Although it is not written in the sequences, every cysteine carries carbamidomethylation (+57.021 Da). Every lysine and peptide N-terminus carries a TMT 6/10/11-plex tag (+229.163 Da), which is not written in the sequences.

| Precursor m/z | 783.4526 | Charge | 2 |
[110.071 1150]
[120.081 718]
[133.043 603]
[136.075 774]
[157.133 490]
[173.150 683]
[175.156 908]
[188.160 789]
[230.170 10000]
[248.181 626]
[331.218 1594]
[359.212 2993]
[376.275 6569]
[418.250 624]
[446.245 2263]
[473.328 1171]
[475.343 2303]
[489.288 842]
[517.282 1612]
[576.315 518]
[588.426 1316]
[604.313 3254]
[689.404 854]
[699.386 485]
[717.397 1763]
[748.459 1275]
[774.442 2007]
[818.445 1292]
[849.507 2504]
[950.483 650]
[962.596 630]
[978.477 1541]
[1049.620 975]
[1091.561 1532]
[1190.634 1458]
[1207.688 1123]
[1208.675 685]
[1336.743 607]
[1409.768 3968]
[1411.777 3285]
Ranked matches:
  ESATVTCLVK - confident, 99%
Mods: only the fixed ones
Formula: C62[13C]8H122N14[15N]2O21S
Calculated mass: 1564.8900 Da
Explained intensity: 70%
What each peak is:
m/z 133.043: imm. C(cam)
m/z 230.170: cleaved tag
m/z 331.218: a1
m/z 359.212: b1
m/z 376.275: y1
m/z 418.250: a2
m/z 446.245: b2
m/z 475.343: y2
m/z 489.288: a3
m/z 517.282: b3
m/z 588.426: y3
m/z 689.404: a5
m/z 699.386: b5-H2O
m/z 717.397: b5
m/z 748.459: y4
m/z 774.442: p-H2O++
m/z 818.445: b6
m/z 849.507: y5
m/z 950.483: a7
m/z 978.477: b7
m/z 1049.620: y7
m/z 1091.561: b8
m/z 1190.634: b9
m/z 1207.688: y9

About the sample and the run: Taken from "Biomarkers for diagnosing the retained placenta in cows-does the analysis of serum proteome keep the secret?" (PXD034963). organism=Bos taurus. Conditions of this sample: material: serum; time: 12-24 h after calving; mixed groups: retained placenta and physiologic puerperium samples plus pooled internal standard. Protein cleavage by trypsin. Instrument = Q Exactive.